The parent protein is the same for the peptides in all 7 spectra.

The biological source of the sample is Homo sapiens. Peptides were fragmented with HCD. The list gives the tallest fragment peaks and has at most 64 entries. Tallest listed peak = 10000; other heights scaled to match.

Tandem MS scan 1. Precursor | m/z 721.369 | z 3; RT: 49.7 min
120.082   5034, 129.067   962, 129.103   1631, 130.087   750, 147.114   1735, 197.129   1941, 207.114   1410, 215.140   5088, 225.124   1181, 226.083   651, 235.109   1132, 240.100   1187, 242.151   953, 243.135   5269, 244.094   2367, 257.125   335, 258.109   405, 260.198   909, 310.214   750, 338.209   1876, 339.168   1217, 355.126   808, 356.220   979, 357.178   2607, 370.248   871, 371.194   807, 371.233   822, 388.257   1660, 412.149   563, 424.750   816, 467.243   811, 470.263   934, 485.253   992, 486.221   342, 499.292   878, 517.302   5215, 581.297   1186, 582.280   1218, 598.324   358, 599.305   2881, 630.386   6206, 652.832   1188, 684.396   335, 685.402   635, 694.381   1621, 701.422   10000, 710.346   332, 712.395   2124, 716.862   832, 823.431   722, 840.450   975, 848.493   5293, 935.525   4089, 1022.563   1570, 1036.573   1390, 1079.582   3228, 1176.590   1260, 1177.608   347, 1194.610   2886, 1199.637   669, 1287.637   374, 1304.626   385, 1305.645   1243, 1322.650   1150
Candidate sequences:
1. EIIENLQQDGSSFALEQLK (firm, 99%)
Explained peaks: Imm-F 120.082, y1-H2O 129.103, y1-NH3 130.087, y1 147.114, internal-SF-CO 207.114, a2 215.140, b2-H2O 225.124, internal-EN-H2O 226.083, internal-SF 235.109, internal-EQ-H2O 240.100, internal-LQ 242.151, b2 243.135, internal-EN 244.094, internal-QQ 257.125, internal-EQ 258.109, y2 260.198, b3-H2O 338.209, internal-IEN-H2O 339.168, b3 356.220, internal-IEN 357.178, y3-H2O 370.248, internal-LEQ 371.194, y3-NH3 371.233, y3 388.257, y7 2+ 424.750, internal-IIEN 470.263, y4-H2O 499.292, y4 517.302, b5-H2O 581.297, b5-NH3 582.280, b5 599.305, y5 630.386, y12-H2O 2+ 652.832, y6-NH3 684.396, b6-H2O 694.381, y6 701.422, b6 712.395, y13-H2O 2+ 716.862, b7-NH3 823.431, b7 840.450, y7 848.493, y8 935.525, y9 1022.563, y10 1079.582, y11-H2O 1176.590, y11 1194.610, y12-NH3 1305.645, y12 1322.650

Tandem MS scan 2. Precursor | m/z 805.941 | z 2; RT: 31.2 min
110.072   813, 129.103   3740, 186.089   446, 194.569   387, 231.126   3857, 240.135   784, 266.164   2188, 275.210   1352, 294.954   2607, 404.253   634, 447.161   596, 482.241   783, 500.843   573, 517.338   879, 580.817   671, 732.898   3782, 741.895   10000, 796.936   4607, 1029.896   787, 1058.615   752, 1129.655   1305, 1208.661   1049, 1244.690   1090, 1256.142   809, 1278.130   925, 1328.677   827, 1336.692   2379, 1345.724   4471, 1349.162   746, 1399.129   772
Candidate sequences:
1. KHTDAAEEVLLEKK (firm, 99%)
Explained peaks: Imm-H 110.072, y1-H2O 129.103, b2 266.164, y2 275.210, y3 404.253, b4 482.241, y4 517.338, b13 2+ 732.898, y13 2+ 741.895, precursor-H2O 2+ 796.936, y9 1058.615, y10 1129.655, y11 1244.690, b12 1336.692, y12 1345.724

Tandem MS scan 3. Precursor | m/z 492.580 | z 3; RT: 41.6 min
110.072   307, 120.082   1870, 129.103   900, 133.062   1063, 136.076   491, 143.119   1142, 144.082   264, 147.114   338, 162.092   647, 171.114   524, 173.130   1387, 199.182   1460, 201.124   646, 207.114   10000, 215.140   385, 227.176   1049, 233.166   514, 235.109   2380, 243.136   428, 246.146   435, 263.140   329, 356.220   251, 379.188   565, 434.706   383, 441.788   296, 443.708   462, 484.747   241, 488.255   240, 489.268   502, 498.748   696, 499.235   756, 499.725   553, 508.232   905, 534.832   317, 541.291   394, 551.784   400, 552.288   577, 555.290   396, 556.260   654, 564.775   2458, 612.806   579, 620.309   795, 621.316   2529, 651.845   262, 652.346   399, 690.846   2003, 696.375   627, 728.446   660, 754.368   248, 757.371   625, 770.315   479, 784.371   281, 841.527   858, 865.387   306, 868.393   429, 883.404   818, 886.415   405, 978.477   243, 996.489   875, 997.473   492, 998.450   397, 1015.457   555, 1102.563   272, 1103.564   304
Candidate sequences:
1. SFILEEHMDKIN (firm, 99%)
Explained peaks: Imm-H 110.072, Imm-F 120.082, y1 133.062, internal-IL-CO 199.182, a2 207.114, internal-LE-CO 215.140, internal-IL 227.176, b2 235.109, internal-LE 243.136, y2 246.146, internal-ILE 356.220, y6 2+ 379.188, y7-H2O 2+ 434.706, y7 2+ 443.708, internal-MDKI 488.255, y4 489.268, y8 2+ 508.232, y9-NH3 2+ 556.260, y9 2+ 564.775, y10-NH3 2+ 612.806, y5 620.309, y10 2+ 621.316, y6 757.371, y7 886.415, y8 1015.457

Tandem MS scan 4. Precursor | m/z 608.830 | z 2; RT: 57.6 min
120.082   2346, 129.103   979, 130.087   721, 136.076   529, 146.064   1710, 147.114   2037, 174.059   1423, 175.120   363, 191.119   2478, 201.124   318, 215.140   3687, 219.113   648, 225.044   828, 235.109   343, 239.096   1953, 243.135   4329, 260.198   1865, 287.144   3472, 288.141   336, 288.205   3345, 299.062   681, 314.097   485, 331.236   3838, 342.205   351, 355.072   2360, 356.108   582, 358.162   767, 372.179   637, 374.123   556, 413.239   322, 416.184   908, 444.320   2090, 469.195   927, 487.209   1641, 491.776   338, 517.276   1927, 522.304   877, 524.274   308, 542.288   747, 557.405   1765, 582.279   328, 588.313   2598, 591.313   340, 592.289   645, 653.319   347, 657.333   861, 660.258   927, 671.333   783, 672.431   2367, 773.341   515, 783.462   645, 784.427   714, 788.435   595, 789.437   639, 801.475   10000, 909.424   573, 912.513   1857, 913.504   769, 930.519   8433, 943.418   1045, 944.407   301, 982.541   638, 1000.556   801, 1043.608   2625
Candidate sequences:
1. (+42.01)-MLEEDLLALK (firm, 99%)
Explained peaks: y1-H2O 129.103, y1-NH3 130.087, a1 146.064, y1 147.114, b1 174.059, internal-LE-CO 215.140, internal-LE 243.135, y2 260.198, b2 287.144, y3 331.236, internal-DLL 342.205, internal-EED-H2O 356.108, internal-EDL 358.162, internal-LEE 372.179, internal-EED 374.123, internal-DLLA 413.239, b3 416.184, y4 444.320, internal-LEED 487.209, y9 2+ 522.304, y5 557.405, b5 660.258, y6 672.431, b6 773.341, y7-H2O 783.462, y7 801.475, y8-H2O 912.513, y8 930.519, y9 1043.608

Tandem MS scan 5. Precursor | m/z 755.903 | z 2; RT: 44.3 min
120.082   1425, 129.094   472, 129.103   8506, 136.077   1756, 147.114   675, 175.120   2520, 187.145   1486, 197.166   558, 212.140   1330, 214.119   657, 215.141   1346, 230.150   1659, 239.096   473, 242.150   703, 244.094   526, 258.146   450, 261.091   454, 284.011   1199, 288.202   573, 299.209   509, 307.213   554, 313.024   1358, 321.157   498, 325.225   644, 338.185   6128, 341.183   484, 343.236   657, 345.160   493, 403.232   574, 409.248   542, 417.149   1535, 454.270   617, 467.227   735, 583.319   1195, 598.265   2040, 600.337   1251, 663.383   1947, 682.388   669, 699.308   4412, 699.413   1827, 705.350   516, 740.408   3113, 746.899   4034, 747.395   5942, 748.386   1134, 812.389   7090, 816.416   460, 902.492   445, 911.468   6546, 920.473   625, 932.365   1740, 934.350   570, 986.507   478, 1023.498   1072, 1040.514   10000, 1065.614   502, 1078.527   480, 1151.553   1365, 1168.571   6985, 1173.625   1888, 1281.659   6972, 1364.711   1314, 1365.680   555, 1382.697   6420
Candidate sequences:
1. KTLQEVLTMEYR (firm, 99%)
Explained peaks: Imm-Y 136.077, y1 175.120, internal-TL-CO 187.145, b2-H2O 212.140, internal-TL 215.141, b2 230.150, internal-LQ 242.150, internal-ME 261.091, y2-NH3 321.157, b3-H2O 325.225, y2 338.185, b3 343.236, b4-NH3 454.270, y3 467.227, b5-NH3 583.319, y4 598.265, b5 600.337, b6-NH3 682.388, y5 699.308, b6 699.413, precursor-H2O 2+ 746.899, precursor-NH3 2+ 747.395, y7 911.468, y8-NH3 1023.498, y8 1040.514, y9-NH3 1151.553, y9 1168.571, b10 1173.625, y10 1281.659, y11-NH3 1365.680, y11 1382.697

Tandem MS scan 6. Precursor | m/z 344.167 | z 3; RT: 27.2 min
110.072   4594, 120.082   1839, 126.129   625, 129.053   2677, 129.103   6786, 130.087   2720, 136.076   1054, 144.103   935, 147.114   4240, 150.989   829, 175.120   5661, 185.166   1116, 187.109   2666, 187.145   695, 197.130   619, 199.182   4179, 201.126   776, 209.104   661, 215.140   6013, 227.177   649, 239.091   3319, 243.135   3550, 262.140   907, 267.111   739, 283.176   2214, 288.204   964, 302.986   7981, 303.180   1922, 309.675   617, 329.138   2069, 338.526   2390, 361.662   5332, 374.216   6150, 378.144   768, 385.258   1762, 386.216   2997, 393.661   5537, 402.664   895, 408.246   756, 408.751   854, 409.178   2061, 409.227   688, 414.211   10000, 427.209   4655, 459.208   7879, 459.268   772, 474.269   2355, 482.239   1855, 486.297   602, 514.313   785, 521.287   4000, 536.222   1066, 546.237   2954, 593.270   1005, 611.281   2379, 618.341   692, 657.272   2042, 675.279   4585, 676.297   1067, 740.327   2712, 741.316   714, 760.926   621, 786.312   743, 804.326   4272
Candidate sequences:
1. ILEEHM(+15.99)DK (firm, 99%)
Explained peaks: Imm-H 110.072, y1-H2O 129.103, y1-NH3 130.087, y1 147.114, a2 199.182, b2 227.177, y2 262.140, y5-H2O 2+ 329.138, y6-H2O 2+ 393.661, y6 2+ 402.664, y3 409.178, y7-CH4SO 2+ 427.209, y7 2+ 459.208, y4-CH4SO 482.239, y4 546.237, y5-CH4SO 611.281, y5-H2O 657.272, y5 675.279, y6-CH4SO 740.327, y6-H2O 786.312, y6 804.326

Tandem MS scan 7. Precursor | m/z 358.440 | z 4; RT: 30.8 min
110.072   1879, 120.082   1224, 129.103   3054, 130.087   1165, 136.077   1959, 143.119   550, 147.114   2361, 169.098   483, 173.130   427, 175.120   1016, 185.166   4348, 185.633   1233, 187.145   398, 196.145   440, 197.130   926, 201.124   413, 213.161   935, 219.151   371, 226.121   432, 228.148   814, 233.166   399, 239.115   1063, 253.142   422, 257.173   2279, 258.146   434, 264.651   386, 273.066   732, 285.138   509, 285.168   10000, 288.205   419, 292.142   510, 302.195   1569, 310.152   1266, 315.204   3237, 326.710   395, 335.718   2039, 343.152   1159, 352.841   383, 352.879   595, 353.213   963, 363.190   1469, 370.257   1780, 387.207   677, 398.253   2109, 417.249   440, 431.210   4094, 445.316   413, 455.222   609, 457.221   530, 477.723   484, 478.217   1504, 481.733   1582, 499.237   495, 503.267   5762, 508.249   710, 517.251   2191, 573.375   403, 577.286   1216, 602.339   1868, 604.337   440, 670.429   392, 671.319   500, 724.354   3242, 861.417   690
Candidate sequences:
1. RAGIATHFVDSEK (firm, 99%)
Explained peaks: Imm-H 110.072, Imm-F 120.082, y1-H2O 129.103, y1-NH3 130.087, y1 147.114, b2 228.148, internal-TH 239.115, a3 257.173, y2-H2O 258.146, internal-HF 285.138, b3 285.168, internal-ATH-H2O 292.142, internal-ATH 310.152, y3 363.190, a4 370.257, b4 398.253, y7 2+ 431.210, internal-ATHF 457.221, y4 478.217, y8 2+ 481.733, y9-H2O 2+ 508.249, y9 2+ 517.251, y5 577.286, y6 724.354, y7 861.417

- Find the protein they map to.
  3-hydroxyisobutyryl-CoA hydrolase, mitochondrial (HIBCH, Q6NVY1).

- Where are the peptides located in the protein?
  KHTDAAEEVLLEKK (30-43), RAGIATHFVDSEK (209-221), MLEEDLLALK (224-233), SFILEEHMDKIN (258-269), ILEEHMDK (260-267), EIIENLQQDGSSFALEQLK (279-297), KTLQEVLTMEYR (320-331).

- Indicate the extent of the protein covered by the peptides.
  21% coverage, from 80 of 386 residues.